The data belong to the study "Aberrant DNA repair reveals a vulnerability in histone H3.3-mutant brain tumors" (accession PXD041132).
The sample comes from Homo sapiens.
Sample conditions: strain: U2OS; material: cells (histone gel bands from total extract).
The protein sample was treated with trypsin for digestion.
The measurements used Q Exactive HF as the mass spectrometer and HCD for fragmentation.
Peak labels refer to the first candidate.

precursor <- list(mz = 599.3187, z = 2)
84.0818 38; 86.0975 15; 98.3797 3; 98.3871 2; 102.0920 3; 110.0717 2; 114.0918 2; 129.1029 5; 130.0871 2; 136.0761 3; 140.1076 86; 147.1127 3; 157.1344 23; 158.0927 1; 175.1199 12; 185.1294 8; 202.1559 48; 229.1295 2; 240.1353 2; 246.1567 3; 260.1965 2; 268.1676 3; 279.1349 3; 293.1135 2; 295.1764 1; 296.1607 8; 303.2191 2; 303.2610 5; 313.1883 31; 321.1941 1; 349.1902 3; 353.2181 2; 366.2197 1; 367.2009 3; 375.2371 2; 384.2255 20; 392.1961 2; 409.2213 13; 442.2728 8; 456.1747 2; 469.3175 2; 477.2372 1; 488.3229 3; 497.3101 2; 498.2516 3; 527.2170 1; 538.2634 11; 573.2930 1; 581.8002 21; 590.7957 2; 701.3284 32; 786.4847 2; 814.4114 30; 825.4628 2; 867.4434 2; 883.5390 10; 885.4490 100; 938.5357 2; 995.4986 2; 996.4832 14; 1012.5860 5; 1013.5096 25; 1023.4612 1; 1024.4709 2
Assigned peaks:
m/z 175.1199: y(1)
m/z 246.1567: y(2)
m/z 409.2213: y(3)
m/z 538.2634: y(4)
m/z 701.3284: y(5)
m/z 814.4114: y(6)
m/z 885.4490: y(7)
m/z 1013.5096: y(8)
m/z 313.1883: b(2)
m/z 384.2255: b(3)
m/z 497.3101: b(4)
m/z 158.0927: y(1)-NH3
m/z 229.1295: y(2)-NH3
m/z 392.1961: y(3)-NH3
m/z 867.4434: y(7)-H2O
m/z 995.4986: y(8)-H2O
m/z 996.4832: y(8)-NH3
m/z 498.2516: y(8)-H2O++
m/z 295.1764: b(2)-H2O
m/z 296.1607: b(2)-NH3
m/z 367.2009: b(3)-NH3
m/z 157.1344: a(1)
m/z 469.3175: a(4)
m/z 185.1294: int(AL)
m/z 293.1135: int(YE)
m/z 456.1747: int(YEY)
m/z 477.2372: int(ALYE)
m/z 527.2170: int(YEYA)
m/z 86.0975: Imm-L/I
m/z 136.0761: Imm-Y
Proposed sequence: K[Propionyl]QALYEYAR 70% / [Propionyl]-KQALYEYAR 15%
Protein match: Lipid droplet-regulating VLDL assembly factor AUP1 (AUP1, Q9Y679)
Measured neutral mass: 1196.623 Da